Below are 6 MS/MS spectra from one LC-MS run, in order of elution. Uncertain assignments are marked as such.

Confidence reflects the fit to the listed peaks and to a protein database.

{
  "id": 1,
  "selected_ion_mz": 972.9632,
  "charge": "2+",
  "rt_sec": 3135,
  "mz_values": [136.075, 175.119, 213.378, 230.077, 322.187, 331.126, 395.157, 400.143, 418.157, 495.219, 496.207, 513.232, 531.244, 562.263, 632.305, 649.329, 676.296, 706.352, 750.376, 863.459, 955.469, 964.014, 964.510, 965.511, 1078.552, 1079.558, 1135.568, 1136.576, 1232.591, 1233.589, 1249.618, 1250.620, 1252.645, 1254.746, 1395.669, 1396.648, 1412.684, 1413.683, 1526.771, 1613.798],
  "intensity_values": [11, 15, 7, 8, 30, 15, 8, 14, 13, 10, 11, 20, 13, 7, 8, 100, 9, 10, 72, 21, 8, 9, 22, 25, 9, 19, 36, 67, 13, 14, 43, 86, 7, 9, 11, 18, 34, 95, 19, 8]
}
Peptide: GGDTSLYNGNTITPTEFR at M+2
Conf.: 0.85
Runners-up: GGDTSLYN[Deamidated]GNTITPTEFR at M+1, 0.15
A deamidated peptide is hard to tell from a heavier isotope of the unmodified one.
Fragment assignments under the best match:
136.075  imm(Y)
175.119  y1
230.077  b3
322.187  y2
331.126  b4
400.143  b5-H2O
418.157  b5
513.232  b6-H2O
531.244  b6
632.305  y5-NH3
649.329  y5
676.296  b7-H2O
750.376  y6
863.459  y7
964.510  y8
965.511  y8 iso1
1078.552  y9
1079.558  y9 iso1
1135.568  y10
1136.576  y10 iso1
1232.591  y11-NH3
1233.589  y11-NH3 iso1
1249.618  y11
1250.620  y11 iso1
1412.684  y12
1413.683  y12 iso1

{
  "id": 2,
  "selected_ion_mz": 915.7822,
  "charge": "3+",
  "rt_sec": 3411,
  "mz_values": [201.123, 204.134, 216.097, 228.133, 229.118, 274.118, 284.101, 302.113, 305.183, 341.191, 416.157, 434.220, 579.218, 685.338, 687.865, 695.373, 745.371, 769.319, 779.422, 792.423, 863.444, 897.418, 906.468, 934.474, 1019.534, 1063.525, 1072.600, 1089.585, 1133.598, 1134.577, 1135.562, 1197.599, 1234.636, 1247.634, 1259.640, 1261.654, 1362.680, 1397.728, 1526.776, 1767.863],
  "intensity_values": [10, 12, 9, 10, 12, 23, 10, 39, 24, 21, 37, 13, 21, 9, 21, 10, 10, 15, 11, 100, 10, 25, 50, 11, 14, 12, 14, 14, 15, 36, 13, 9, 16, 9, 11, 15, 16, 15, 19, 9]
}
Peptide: DWNYVGNKPTATYTNLNPGNYTLK at M+1
Conf.: 0.85
Fragment assignments:
216.097  internal TN
228.133  internal NL
274.118  a2
284.101  b2-H2O
302.113  b2
416.157  b3
579.218  b4
695.373  y6
792.423  y7
906.468  y8
1019.534  y9
1133.598  y10
1234.636  y11
1397.728  y12
1767.863  y16

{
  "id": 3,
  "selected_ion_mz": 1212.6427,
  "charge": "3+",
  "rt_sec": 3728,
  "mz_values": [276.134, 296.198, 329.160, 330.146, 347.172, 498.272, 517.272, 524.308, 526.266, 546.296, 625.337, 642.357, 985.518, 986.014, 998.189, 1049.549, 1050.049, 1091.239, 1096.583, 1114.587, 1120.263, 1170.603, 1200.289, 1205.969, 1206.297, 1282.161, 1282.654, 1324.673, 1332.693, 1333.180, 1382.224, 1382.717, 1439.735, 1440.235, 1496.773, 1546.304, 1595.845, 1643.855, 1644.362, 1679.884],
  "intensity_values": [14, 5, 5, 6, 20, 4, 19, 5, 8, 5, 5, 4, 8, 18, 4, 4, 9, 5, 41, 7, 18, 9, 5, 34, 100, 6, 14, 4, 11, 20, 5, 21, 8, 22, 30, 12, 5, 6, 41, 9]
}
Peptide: QFAPVVLDVTHSLQQPN[Deamidated]QSSGVTGGRPALIGTMAR at M+2
Conf.: 0.35
Runners-up: QFAPVVLDVTHSLQ[Deamidated]QPNQSSGVTGGRPALIGTMAR at M+2, 0.30; QFAPVVLDVTHSLQQPNQ[Deamidated]SSGVTGGRPALIGTMAR at M+2, 0.10; QFAPVVLDVTHSLQQ[Deamidated]PNQSSGVTGGRPALIGTMAR at M+2, 0.10
Fragment assignments under the best match:
276.134  b2
296.198  internal PVV
329.160  b3-H2O
330.146  b3-NH3
347.172  b3
524.308  internal PVVLD
526.266  b5-NH3
625.337  b6-NH3
642.357  b6
986.014  y20 2+
1050.049  y21 2+
1096.583  y32 3+
1120.263  y33 3+
1170.603  y23 2+
1205.969  precursor-H2O 3+
1206.297  precursor-NH3 3+
1282.654  y25 2+
1324.673  y26-NH3 2+
1333.180  y26 2+
1382.717  y27 2+
1440.235  y28 2+
1496.773  y29 2+
1546.304  y30 2+
1595.845  y31 2+
1644.362  y32 2+
1679.884  y33 2+

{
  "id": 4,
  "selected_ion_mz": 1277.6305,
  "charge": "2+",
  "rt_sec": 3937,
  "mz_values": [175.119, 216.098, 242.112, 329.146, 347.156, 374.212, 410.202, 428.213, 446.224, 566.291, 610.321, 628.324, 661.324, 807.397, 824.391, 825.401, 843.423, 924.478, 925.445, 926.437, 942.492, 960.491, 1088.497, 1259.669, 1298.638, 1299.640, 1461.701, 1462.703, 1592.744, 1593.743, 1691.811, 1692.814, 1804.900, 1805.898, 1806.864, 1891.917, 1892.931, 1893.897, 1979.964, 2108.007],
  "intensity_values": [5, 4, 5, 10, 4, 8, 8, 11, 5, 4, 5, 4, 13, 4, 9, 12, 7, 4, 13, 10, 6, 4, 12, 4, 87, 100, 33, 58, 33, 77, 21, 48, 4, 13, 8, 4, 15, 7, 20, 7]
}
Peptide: STASVQSSLVMYPIYTYGTEAQR at M+2
Conf.: 0.99
Fragment assignments:
175.119  y1
216.098  internal QS
242.112  b3-H2O
329.146  b4-H2O
347.156  b4
374.212  y3
428.213  b5-H2O
446.224  b5
824.391  y7
825.401  y7 iso1
843.423  b9-H2O
925.445  y8
942.492  b10-H2O
960.491  b10
1088.497  y9
1298.638  y11
1299.640  y11 iso1
1461.701  y12
1462.703  y12 iso1
1592.744  y13
1593.743  y13 iso1
1691.811  y14
1692.814  y14 iso1
1804.900  y15
1805.898  y15 iso1
1891.917  b17
1892.931  b17 iso1

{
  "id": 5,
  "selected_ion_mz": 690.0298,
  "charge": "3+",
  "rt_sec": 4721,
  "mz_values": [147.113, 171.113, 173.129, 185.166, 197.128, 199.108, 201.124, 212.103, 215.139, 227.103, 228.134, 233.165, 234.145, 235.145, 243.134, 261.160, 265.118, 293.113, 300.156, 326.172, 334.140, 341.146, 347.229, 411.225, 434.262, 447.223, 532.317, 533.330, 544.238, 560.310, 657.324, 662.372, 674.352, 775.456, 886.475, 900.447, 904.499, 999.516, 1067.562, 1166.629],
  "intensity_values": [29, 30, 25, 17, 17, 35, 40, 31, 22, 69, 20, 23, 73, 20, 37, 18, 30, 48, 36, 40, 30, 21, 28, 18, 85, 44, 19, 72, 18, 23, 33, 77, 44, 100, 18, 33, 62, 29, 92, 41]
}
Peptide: LGEFINPEVYELEVSISK at M+2
Conf.: 0.99
Fragment assignments:
147.113  y1
171.113  b2
173.129  internal SI-CO
199.108  internal PE-CO
201.124  internal SI
212.103  internal NP
215.139  internal EL-CO
227.103  internal PE
228.134  internal IN
233.165  internal FI-CO
234.145  y2
243.134  internal EL
261.160  internal FI
265.118  internal YE-CO
293.113  internal YE
300.156  b3
326.172  internal PEV
334.140  internal GEF
341.146  internal NPE
347.229  y3
434.262  y4
447.223  b4
532.317  a5
533.330  y5
560.310  b5
657.324  b6-NH3
662.372  y6
674.352  b6
775.456  y7
900.447  b8
904.499  y8
999.516  b9
1067.562  y9
1166.629  y10

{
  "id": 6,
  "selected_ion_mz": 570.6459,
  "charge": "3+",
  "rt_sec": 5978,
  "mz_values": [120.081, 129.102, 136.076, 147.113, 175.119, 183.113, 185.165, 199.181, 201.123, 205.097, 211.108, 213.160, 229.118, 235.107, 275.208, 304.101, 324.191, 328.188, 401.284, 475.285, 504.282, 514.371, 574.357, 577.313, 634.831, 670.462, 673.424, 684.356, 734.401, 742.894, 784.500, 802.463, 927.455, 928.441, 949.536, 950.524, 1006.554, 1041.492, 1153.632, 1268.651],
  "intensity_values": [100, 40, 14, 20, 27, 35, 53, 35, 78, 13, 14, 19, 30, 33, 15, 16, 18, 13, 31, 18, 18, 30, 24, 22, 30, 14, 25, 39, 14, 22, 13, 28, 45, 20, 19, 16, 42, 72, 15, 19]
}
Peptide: EVIVDFGFEVVAEKK at M+1
Conf.: 0.99
Fragment assignments:
120.081  imm(F)
129.102  y1-H2O
147.113  y1
185.165  internal VI-CO
201.123  a2
205.097  internal FG
211.108  b2-H2O
213.160  internal VI
229.118  b2
275.208  y2
324.191  b3-H2O
328.188  internal IVD
475.285  y4
574.357  y5
577.313  y10 2+
634.831  y11 2+
673.424  y6
684.356  y12 2+
802.463  y7
949.536  y8
1006.554  y9
1153.632  y10
1268.651  y11

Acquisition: Organism of origin: Maribacter sp. MAR_2009_72. Experimental condition: strain: MAR_2009_72 (DSM 29384); material: cells; medium: HaHa_100V with 0.3 g/L casamino acids; treatment: galactose; dose: 2 g/L; time: harvest at OD600 0.25. Enzymatic digestion was performed using trypsin. The instrument was Q Exactive HF, and the fragmentation method was HCD.